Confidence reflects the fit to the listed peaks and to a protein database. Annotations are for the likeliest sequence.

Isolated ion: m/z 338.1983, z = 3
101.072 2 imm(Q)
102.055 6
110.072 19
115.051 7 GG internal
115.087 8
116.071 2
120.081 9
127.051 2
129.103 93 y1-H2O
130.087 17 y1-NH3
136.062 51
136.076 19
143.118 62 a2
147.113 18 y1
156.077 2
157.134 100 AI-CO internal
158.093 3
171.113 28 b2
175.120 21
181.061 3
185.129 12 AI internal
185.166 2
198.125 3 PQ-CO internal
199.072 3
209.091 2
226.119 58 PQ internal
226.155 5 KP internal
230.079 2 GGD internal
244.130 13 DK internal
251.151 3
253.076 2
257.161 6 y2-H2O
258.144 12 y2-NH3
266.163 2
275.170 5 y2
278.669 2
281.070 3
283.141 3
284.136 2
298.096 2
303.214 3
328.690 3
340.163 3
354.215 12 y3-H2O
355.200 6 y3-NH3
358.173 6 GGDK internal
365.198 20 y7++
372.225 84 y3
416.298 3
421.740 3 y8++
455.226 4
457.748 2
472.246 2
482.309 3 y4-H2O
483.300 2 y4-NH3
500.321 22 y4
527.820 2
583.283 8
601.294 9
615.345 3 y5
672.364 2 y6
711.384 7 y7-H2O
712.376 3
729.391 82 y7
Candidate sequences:
- VAIGGDKPQK | 0.99
Modifications: none; Theoretical neutral mass: 1011.5713 Da; Mass error: +1.8 ppm; Explained intensity: 77%; Organism: Neurospora crassa; Order not shown by the fragments: V1-A2

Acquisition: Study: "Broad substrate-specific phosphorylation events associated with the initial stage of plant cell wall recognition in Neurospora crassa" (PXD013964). The sample comes from Neurospora crassa. The sample: strain: FGSC 2489; genotype: wild type; medium: Vogel's salts, pre-grown on 2% sucrose; treatment: D-xylose; dose: 2 mM; time: 2 minute. Enzyme used for proteolysis: trypsin. Note that the instrument was Q Exactive.